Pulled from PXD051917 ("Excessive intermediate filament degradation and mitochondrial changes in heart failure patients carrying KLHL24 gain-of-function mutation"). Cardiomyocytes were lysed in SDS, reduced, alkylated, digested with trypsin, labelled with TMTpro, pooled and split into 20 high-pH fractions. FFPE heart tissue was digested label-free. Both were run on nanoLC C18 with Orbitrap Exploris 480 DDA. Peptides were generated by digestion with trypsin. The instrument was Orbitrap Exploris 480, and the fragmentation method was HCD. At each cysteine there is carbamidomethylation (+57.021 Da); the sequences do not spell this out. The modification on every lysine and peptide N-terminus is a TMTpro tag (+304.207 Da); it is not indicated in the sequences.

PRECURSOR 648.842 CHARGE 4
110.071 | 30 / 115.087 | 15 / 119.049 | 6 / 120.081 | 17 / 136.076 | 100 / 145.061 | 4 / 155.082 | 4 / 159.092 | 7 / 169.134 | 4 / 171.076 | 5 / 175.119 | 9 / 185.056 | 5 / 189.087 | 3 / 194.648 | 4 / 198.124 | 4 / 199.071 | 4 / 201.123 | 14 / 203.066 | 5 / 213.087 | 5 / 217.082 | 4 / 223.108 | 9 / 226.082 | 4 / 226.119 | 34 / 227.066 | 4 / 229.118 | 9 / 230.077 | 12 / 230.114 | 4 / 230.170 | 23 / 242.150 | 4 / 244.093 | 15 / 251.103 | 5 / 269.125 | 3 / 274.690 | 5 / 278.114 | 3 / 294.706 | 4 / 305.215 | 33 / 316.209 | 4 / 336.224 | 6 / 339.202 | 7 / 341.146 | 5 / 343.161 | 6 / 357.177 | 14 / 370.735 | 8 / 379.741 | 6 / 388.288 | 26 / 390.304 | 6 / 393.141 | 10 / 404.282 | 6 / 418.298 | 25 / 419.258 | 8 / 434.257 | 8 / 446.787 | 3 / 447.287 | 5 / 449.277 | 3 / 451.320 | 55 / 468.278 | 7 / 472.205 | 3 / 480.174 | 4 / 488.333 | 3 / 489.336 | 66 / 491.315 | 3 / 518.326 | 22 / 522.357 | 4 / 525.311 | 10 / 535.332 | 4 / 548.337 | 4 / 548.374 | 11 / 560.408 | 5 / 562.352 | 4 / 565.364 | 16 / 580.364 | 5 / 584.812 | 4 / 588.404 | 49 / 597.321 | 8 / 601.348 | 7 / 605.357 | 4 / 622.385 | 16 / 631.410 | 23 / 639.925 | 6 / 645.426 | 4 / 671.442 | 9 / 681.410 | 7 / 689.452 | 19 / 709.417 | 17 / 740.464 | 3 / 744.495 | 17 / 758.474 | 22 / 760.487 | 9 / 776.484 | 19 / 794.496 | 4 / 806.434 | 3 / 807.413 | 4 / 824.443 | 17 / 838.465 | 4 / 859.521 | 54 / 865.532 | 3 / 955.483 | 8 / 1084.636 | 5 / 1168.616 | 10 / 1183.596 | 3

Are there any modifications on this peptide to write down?
The answer is no.

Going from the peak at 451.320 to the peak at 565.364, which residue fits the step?
A gap of 114.044 fits asparagine (N), residue mass 114.043.

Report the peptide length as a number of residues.
18 residues.

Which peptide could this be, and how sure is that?
1) LAVTSYNDIQDLMDSGNK | almost certain, 99%

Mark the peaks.
immonium Y 136.076
internal SG 145.061
internal TS-H2O 171.076
internal DS-H2O 185.056
internal TS 189.087
internal VT 201.123
internal DS 203.066
internal SY-CO 223.108
internal DI 229.118
internal ND 230.077
internal IQ 242.150
internal QD 244.093
internal SY 251.103
internal YN 278.114
tag ion 305.215
internal NDI 343.161
internal DIQ 357.177
a1 390.304
internal YND 393.141
b1 418.298
y1 451.320
internal DIQD 472.205
internal SYND 480.174
b2 489.336
y2-NH3 548.337
a3 560.408
y2 565.364
b3 588.404
y3-NH3 605.357
y3 622.385
b4-H2O 671.442
b4 689.452
y4 709.417
b5-H2O 758.474
b5 776.484
y5-H2O 806.434
y5-NH3 807.413
y5 824.443
y6 955.483
b8 1168.616
y8 1183.596

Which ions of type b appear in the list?
b1, b2, b3, b4, b5 and b8.

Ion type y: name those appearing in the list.
y1, y2, y3, y4, y5, y6 and y8.